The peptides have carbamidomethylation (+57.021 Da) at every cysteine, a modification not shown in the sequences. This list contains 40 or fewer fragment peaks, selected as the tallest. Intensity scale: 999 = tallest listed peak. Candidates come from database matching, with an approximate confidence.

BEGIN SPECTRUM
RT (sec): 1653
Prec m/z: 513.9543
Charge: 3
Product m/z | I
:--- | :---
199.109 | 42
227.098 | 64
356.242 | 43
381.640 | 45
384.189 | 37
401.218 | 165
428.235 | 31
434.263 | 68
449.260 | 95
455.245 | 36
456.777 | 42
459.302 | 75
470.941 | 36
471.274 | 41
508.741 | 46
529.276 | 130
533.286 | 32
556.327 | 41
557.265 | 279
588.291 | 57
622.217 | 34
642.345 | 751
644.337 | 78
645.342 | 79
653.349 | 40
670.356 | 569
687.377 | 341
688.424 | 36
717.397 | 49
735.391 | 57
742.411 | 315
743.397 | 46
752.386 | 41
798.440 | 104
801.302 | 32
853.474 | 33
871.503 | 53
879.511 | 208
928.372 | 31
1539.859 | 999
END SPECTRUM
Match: ERAEALKVEIPER
Match probability: 90%
PTMs: none
Molecular formula: C66H114N20O22
Calculated mass: 1538.8417 Da
Mass error: -0.4 ppm
Bonds covered: 6 of 12
Protein: Hot dog superfamily thioesterase (CCNA_00361, A0A0H3C3E4)
Protein positions: 136-148
Protein's organism: Caulobacter vibrioides
Measured neutral mass: 1538.841 Da
Fragment assignments: y3-NH3 at 384.189 | y3 at 401.218 | b8++ at 449.260 | y12+++ at 470.941 | y12+++ isotope at 471.274 | a5 at 529.276 | b5 at 557.265 | b6 at 670.356 | y6 at 742.411 | b7 at 798.440 | y7-NH3 at 853.474 | b8-H2O at 879.511 | precursor at 1539.859

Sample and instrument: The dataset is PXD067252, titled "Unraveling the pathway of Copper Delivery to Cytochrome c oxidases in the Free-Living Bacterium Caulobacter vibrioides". The biological material was derived from Caulobacter vibrioides NA1000. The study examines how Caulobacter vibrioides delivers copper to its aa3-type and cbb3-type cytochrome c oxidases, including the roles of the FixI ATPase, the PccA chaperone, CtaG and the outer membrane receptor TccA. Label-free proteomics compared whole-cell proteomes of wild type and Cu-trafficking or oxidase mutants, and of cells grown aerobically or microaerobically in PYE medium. Experimental condition: strain: NA1000; material: whole cells. Protease: trypsin. Spectrometer: timsTOF Pro.